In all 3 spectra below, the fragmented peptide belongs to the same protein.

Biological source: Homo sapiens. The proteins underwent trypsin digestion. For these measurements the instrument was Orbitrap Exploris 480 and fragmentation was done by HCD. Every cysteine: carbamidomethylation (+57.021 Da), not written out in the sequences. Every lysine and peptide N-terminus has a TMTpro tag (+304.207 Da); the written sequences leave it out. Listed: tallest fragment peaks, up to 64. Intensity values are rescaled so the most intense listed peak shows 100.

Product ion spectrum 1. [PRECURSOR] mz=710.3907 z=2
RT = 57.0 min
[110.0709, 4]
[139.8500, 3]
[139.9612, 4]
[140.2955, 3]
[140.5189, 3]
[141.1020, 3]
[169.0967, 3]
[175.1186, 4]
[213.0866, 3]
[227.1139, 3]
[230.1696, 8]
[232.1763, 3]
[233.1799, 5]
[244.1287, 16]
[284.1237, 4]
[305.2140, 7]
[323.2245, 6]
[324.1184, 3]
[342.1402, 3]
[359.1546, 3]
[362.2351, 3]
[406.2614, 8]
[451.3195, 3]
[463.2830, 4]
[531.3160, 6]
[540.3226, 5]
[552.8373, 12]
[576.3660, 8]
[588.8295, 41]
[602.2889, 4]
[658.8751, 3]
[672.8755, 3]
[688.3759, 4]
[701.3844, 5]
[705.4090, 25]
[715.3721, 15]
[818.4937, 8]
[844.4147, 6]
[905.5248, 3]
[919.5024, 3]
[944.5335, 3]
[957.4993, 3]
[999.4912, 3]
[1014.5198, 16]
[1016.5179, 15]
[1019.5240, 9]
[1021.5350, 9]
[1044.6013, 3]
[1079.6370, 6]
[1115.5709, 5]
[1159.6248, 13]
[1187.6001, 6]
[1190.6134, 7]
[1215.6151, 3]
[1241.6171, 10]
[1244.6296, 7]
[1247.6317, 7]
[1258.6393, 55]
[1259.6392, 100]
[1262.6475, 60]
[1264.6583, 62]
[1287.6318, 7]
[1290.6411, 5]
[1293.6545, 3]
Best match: TGLELSRDPAG - high, 99%
Fragment ions: 244.1287 y3 | 359.1546 y4 | 602.2889 y6 | 715.3721 y7 | 844.4147 y8 | 957.4993 y9 | 1014.5198 y10 | 406.2614 b1 | 463.2830 b2 | 576.3660 b3 | 705.4090 b4 | 818.4937 b5 | 905.5248 b6 | 531.3160 b7++ | 588.8295 b8++ | 672.8755 b10++ | 1044.6013 b7-NH3 | 1159.6248 b8-NH3 | 701.3844 precursor-H2O++ | 284.1237 internal DPA | 305.2140 cleaved tag

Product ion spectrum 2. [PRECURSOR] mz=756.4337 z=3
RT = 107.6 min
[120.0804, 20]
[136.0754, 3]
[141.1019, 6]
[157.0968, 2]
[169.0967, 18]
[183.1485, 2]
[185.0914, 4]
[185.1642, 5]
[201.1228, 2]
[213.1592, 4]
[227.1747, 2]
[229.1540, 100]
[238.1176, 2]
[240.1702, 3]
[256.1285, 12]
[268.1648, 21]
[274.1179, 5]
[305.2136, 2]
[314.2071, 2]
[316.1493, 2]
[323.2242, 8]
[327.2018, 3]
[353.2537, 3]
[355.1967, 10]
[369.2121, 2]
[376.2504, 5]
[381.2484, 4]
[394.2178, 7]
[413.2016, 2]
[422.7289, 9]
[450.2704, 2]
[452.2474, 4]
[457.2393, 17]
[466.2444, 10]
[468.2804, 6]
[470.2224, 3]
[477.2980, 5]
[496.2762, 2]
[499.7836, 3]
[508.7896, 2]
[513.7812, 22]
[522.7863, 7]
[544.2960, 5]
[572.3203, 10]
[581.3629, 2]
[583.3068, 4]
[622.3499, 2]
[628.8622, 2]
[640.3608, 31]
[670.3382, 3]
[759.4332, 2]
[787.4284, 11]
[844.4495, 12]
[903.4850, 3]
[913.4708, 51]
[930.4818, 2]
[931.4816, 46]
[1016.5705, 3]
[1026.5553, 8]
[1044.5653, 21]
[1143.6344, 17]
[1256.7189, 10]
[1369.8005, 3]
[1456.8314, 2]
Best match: ATYFGSIVLLSPAVIDSPL - high, 99%
Fragment ions: 229.1540 y2 | 544.2960 y5 | 376.2504 b1 | 477.2980 b2 | 640.3608 b3 | 787.4284 b4 | 844.4495 b5 | 931.4816 b6 | 1044.5653 b7 | 1143.6344 b8 | 1256.7189 b9 | 1369.8005 b10 | 1456.8314 b11 | 413.2016 y4-H2O | 622.3499 b3-H2O | 913.4708 b6-H2O | 1026.5553 b7-H2O | 759.4332 a4 | 903.4850 a6 | 1016.5705 a7 | 141.1019 internal PA-CO | 157.0968 internal SP-CO | 169.0967 internal PA | 185.0914 internal SP | 185.1642 internal IV-CO | 201.1228 internal SI | 213.1592 internal IV | 227.1747 internal LL | 238.1176 internal SPA-H2O | 256.1285 internal SPA | 268.1648 internal PAV | 314.2071 internal LLS | 316.1493 internal IDS | 355.1967 internal SPAV | 369.2121 internal LSPA | 381.2484 internal PAVI | 496.2762 internal PAVID | 583.3068 internal PAVIDS | 120.0804 immonium F | 136.0754 immonium Y | 305.2136 cleaved tag

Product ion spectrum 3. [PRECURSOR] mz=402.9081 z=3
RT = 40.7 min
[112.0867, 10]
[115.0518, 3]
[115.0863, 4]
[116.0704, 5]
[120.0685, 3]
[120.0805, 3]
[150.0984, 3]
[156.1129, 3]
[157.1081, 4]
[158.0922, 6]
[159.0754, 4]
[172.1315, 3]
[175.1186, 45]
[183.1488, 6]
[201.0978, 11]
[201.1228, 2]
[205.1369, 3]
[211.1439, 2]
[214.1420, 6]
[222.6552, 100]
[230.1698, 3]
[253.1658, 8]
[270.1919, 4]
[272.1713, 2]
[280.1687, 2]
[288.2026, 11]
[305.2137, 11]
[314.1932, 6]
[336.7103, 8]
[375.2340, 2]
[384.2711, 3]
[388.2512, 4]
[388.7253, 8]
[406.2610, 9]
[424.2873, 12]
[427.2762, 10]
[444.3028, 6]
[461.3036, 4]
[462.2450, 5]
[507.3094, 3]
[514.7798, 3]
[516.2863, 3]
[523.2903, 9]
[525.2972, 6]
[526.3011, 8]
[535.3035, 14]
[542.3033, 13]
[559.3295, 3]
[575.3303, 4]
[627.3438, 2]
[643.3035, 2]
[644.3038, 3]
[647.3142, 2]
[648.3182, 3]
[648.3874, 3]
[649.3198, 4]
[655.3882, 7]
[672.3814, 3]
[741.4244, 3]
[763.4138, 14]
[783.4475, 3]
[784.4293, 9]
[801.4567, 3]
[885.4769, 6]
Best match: TQ(+0.98)LDLRR - high, 99%
Fragment ions: 175.1186 y1 | 444.3028 y3 | 222.6552 y3++ | 559.3295 y4 | 280.1687 y4++ | 336.7103 y5++ | 801.4567 y6 | 406.2610 b1 | 535.3035 b2 | 648.3874 b3 | 763.4138 b4 | 157.1081 y1-H2O | 158.0922 y1-NH3 | 314.1932 y2-NH3 | 427.2762 y3-NH3 | 214.1420 y3-NH3++ | 542.3033 y4-NH3 | 655.3882 y5-NH3 | 783.4475 y6-H2O | 784.4293 y6-NH3 | 507.3094 a2 | 270.1919 internal LR | 112.0867 immonium R-NH3 | 305.2137 cleaved tag

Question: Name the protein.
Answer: Phospholipid transfer protein (PLTP, P55058).

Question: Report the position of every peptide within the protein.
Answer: TGLELSRDPAG (127-137), ATYFGSIVLLSPAVIDSPL (305-323), TQLDLRR (386-392).

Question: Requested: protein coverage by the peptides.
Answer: Sequence coverage: 37/493 residues, 8%.